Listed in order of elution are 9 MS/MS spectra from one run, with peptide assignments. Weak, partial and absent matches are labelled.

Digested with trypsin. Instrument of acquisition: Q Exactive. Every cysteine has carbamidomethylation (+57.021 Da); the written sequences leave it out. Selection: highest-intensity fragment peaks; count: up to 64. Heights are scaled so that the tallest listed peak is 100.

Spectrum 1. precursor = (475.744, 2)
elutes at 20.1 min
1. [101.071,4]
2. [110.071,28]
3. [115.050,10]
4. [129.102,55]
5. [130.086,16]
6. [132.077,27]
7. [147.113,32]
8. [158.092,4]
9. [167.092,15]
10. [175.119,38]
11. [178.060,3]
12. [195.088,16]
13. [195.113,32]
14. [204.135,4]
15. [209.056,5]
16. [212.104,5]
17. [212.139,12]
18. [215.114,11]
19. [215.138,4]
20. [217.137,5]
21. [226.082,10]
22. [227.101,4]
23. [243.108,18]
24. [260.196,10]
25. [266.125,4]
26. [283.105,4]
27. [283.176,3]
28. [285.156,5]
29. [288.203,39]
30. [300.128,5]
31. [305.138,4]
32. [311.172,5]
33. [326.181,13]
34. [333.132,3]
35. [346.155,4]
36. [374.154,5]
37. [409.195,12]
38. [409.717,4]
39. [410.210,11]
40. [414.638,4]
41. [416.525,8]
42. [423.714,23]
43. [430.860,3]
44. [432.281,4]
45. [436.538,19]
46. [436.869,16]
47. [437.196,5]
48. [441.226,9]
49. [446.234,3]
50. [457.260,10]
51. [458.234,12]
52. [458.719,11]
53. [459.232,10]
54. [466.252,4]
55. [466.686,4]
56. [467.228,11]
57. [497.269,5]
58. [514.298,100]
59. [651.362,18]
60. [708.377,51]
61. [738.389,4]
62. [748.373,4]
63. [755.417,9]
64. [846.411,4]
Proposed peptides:
- NQGHPE[Methyl]VR [fairly confident, 85%]
- none of these [doubtful, 15%]
Measured neutral mass: 949.473 Da
Marked peaks: 514.298 -> y4, 708.377 -> y6, 175.119 -> y1, 110.071 -> immonium H, 243.108 -> b2, 651.362 -> y5, 195.088 -> int GH, 167.092 -> int GH-CO, 326.181 -> y5(2+), 409.195 -> a4, 410.210 -> y7-NH3(2+), 467.228 -> precursor-NH3(2+), 215.114 -> a2, 226.082 -> b2-NH3, 497.269 -> y4-NH3, 300.128 -> b3, 437.196 -> b4, 158.092 -> y1-NH3, 101.071 -> immonium Q, 409.717 -> y7-H2O(2+), 283.105 -> b3-NH3

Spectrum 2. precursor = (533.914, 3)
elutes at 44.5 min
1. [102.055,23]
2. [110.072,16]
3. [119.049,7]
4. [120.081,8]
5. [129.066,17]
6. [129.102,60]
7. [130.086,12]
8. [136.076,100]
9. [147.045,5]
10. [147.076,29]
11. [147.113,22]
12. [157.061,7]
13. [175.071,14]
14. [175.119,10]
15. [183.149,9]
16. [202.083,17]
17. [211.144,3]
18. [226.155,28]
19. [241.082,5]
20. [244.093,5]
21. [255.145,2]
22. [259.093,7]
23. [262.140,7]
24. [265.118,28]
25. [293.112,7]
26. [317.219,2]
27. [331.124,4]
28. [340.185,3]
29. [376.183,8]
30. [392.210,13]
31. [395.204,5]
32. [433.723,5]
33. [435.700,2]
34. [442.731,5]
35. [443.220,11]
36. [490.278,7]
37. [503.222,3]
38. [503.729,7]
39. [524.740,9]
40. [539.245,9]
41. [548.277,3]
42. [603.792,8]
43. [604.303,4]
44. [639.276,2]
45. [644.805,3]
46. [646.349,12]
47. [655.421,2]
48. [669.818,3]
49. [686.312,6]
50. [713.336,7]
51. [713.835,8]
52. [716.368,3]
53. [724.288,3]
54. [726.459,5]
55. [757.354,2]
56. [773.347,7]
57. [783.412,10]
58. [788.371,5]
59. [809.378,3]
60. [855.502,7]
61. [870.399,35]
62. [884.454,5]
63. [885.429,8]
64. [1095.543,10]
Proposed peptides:
- YEEEYTHGSNAGLK picked at isotope +2 [leaning, 80%]
- none of these [doubtful, 20%]
Measured neutral mass: 1598.720 Da (M+2 peak)
Marked peaks: 136.076 -> immonium Y, 129.102 -> y1-H2O, 265.118 -> a2, 102.055 -> immonium E, 147.113 -> y1, 110.072 -> immonium H, 392.210 -> y8(2+), 130.086 -> y1-NH3, 646.349 -> y7, 783.412 -> y8, 293.112 -> b2, 433.723 -> y9-H2O(2+), 442.731 -> y9(2+), 884.454 -> y9, 644.805 -> y12-NH3(2+), 317.219 -> y3

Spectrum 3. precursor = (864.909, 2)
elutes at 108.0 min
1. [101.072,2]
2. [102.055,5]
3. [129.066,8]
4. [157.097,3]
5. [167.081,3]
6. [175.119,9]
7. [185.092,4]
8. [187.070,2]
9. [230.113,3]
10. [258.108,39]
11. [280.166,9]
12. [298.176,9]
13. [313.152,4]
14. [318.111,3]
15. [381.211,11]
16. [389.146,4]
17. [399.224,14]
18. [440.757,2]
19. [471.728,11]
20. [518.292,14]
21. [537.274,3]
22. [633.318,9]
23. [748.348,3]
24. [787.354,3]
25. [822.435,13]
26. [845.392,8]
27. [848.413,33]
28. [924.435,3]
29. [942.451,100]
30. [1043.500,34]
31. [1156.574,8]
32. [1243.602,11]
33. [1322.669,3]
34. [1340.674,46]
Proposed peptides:
- AGEMPSLTPPDDE[Methyl]SIR [leaning, 80%]
- none of these [doubtful, 20%]
Measured neutral mass: 1727.803 Da
Marked peaks: 942.451 -> y8, 1340.674 -> y12, 258.108 -> b3, 1043.500 -> y9, 399.224 -> int PSLT, 518.292 -> y4, 471.728 -> y8(2+), 1243.602 -> y11, 175.119 -> y1, 280.166 -> int PSL-H2O, 633.318 -> y5, 298.176 -> int PSL, 845.392 -> y7, 129.066 -> b2, 1156.574 -> y10, 102.055 -> immonium E, 185.092 -> int PS, 389.146 -> b4, 167.081 -> int PS-H2O, 924.435 -> y8-H2O, 157.097 -> int PS-CO, 318.111 -> int GEM, 1322.669 -> y12-H2O, 230.113 -> a3, 748.348 -> y6, 787.354 -> b8, 187.070 -> int GE, 101.072 -> a2

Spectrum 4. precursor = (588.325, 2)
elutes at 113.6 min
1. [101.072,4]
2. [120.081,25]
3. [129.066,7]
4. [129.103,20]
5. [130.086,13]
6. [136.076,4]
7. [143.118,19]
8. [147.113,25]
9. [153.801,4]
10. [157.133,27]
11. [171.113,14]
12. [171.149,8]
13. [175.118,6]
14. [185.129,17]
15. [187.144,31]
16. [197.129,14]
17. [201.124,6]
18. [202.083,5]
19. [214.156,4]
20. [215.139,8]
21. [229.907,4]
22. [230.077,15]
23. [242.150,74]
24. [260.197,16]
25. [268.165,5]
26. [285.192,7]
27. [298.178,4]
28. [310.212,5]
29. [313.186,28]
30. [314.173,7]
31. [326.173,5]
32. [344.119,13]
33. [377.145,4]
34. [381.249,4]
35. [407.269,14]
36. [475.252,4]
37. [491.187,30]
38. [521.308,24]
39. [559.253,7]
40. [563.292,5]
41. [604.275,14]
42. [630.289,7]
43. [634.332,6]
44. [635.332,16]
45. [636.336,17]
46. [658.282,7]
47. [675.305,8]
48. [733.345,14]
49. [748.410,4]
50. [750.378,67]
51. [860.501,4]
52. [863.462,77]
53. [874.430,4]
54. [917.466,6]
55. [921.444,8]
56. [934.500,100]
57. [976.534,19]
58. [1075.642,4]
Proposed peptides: no peptide assigned
Measured neutral mass: 1174.635 Da

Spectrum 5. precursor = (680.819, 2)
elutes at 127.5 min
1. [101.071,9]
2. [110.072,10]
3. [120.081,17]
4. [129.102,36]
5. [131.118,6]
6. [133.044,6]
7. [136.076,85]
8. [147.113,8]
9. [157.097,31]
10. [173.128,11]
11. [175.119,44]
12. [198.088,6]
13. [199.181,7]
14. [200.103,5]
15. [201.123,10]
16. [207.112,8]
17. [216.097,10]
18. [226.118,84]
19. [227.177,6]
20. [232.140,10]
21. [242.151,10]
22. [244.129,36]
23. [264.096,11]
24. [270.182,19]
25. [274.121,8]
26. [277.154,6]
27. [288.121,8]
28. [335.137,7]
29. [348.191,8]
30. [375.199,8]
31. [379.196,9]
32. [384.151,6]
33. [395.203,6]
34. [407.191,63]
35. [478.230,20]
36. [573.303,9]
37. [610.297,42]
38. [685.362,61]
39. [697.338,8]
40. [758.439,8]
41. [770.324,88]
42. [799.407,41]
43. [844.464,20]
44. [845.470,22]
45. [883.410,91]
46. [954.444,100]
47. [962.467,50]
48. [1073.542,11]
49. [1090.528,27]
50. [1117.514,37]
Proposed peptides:
- [Carbamyl]-SLYALCSQYGR [fairly confident, 90%]
Measured neutral mass: 1359.623 Da
Marked peaks: 954.444 -> y8, 883.410 -> y7, 770.324 -> y6, 136.076 -> immonium Y, 226.118 -> b2-H2O, 407.191 -> b3, 175.119 -> y1, 610.297 -> y5, 1117.514 -> y9, 244.129 -> b2, 478.230 -> b4, 232.140 -> y2, 216.097 -> int SQ, 101.071 -> immonium Q, 379.196 -> a3, 573.303 -> b5-H2O, 348.191 -> int LYA, 274.121 -> int LC, 198.088 -> int SQ-H2O, 277.154 -> int LY, 133.044 -> immonium C(cam), 395.203 -> y3

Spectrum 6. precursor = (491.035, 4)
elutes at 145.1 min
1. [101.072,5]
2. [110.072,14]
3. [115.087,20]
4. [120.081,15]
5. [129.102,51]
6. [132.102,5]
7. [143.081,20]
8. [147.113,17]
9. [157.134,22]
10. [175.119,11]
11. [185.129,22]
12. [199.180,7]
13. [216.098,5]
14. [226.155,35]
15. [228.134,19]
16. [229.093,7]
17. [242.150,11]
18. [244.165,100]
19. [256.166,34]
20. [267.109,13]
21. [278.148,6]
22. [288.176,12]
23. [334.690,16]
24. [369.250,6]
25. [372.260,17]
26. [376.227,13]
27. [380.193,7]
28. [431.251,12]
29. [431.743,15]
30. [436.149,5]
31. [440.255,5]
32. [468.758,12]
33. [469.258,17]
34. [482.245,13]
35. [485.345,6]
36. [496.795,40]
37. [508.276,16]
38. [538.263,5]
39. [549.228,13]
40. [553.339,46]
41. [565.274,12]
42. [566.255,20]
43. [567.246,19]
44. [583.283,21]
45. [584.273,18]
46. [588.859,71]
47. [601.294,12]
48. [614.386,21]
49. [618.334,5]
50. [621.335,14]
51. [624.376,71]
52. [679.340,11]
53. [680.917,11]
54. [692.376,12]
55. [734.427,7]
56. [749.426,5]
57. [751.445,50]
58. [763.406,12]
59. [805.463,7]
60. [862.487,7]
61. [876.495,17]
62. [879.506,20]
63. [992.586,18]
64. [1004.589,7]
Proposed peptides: not identified
Measured neutral mass: 1960.111 Da

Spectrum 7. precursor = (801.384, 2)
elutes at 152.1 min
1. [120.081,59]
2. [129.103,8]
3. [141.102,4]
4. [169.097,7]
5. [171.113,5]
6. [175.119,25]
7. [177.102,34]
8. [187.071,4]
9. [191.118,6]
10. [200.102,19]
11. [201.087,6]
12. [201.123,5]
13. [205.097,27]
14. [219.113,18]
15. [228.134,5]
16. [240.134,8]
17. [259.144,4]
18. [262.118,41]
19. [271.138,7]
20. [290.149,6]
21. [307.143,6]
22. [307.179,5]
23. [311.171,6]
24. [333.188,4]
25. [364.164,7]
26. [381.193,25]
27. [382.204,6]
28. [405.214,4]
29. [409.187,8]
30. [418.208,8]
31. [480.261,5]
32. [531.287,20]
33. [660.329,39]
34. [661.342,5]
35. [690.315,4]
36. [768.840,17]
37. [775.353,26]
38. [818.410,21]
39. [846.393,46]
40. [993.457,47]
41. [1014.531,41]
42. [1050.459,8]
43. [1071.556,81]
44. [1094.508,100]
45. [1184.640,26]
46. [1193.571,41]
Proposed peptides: unknown
Measured neutral mass: 1600.753 Da

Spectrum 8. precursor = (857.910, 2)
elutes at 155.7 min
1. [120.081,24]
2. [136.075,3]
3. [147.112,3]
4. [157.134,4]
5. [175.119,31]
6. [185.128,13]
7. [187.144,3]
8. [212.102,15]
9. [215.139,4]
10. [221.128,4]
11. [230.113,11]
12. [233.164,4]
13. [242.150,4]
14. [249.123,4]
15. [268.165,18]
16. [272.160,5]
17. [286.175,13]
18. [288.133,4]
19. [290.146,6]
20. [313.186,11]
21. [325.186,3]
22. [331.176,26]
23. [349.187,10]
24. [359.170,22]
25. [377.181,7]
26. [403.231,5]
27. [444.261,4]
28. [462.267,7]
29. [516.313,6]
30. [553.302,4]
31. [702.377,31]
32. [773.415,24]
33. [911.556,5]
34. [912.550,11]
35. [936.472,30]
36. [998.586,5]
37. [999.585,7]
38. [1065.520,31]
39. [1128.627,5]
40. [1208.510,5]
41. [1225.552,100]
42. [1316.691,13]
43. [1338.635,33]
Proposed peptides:
- AGTFICEYAGE[Methyl]VIDR [tentative, 50%]
- AGTFICEYAGEVID[Methyl]R [doubtful, 5%]
- none of these [tentative, 45%]
The site of the modification is ambiguous.
Measured neutral mass: 1713.805 Da
Marked peaks (best match): 1225.552 -> y10, 1338.635 -> y11, 702.377 -> y6, 1065.520 -> y9, 175.119 -> y1, 936.472 -> y8, 773.415 -> y7, 120.081 -> immonium F, 359.170 -> b4-H2O, 212.102 -> b3-H2O, 230.113 -> b3, 349.187 -> a4, 377.181 -> b4, 290.146 -> y2, 403.231 -> y3, 249.123 -> int TF, 221.128 -> int TF-CO, 136.075 -> immonium Y

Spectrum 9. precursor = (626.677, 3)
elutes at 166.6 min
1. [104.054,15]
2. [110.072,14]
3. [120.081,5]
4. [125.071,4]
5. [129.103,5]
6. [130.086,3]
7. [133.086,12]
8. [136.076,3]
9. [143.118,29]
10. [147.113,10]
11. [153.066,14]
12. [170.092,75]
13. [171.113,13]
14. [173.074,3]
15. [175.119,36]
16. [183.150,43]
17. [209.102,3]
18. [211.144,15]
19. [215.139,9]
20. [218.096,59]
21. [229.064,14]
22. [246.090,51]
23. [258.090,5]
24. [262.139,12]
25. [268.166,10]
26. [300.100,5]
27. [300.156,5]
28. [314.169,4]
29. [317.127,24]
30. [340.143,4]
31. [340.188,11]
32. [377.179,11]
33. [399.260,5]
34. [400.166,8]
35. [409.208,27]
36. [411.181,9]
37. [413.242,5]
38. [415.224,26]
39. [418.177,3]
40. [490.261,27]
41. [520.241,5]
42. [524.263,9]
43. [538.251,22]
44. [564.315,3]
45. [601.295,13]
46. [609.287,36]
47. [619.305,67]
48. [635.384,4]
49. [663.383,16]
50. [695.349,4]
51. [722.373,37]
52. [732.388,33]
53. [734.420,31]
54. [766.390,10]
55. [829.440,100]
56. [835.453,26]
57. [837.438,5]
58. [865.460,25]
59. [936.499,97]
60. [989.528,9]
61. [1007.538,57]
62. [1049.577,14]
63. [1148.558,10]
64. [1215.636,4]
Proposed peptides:
- AVE[Methyl]VLHAMAIPIELSDR [fairly confident, 85%]
- none of these [doubtful, 15%]
Measured neutral mass: 1877.009 Da
Marked peaks: 829.440 -> y7, 936.499 -> b9, 619.305 -> y5, 183.150 -> int IP-CO, 175.119 -> y1, 732.388 -> y6, 734.420 -> b7, 143.118 -> a2, 490.261 -> y4, 415.224 -> y7(2+), 865.460 -> b8, 663.383 -> b6, 104.054 -> immonium M, 211.144 -> int IP, 1049.577 -> b10, 110.072 -> immonium H, 171.113 -> b2, 601.295 -> y5-H2O, 377.179 -> y3, 340.188 -> int PIE, 411.181 -> int HAMA, 413.242 -> b4, 314.169 -> b3, 635.384 -> a6, 1215.636 -> y11, 340.143 -> int HAM, 209.102 -> int HA